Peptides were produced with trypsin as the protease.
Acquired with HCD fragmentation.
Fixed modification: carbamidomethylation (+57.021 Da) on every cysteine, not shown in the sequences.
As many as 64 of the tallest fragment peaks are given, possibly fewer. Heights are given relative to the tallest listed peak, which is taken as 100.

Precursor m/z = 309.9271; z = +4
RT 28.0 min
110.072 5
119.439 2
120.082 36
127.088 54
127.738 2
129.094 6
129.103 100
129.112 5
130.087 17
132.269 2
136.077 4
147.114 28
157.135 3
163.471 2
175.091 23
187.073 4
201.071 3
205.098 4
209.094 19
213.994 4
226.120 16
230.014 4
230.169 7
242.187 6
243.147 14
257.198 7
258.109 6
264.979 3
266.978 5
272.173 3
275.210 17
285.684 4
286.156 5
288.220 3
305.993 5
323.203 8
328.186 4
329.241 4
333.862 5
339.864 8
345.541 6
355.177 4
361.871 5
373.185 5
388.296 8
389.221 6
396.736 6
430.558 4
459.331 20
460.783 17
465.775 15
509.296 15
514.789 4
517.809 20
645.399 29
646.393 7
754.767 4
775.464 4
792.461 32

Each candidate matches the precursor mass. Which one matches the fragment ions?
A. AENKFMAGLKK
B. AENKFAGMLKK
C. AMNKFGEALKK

Candidate C: AMNKFGEALKK. The matched b and y ions number 4 for A, 4 for B and 13 for C.

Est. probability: 99%
Peak assignments: 120.08 is imm. F | 129.10 is y1-H2O | 130.09 is y1-NH3 | 147.11 is y1 | 175.09 is a2 | 187.07 is int GE | 205.10 is int FG | 230.17 is y4 2+ | 242.19 is int LK | 243.15 is int NK | 257.20 is y2-H2O | 258.11 is int GEA | 275.21 is y2 | 285.68 is y5-H2O 2+ | 323.20 is y6 2+ | 345.54 is y9 3+ | 388.30 is y3 | 389.22 is y10 3+ | 396.74 is y7 2+ | 459.33 is y4 | 460.78 is y8 2+ | 509.30 is y9-NH3 2+ | 517.81 is y9 2+ | 645.40 is y6 | 792.46 is y7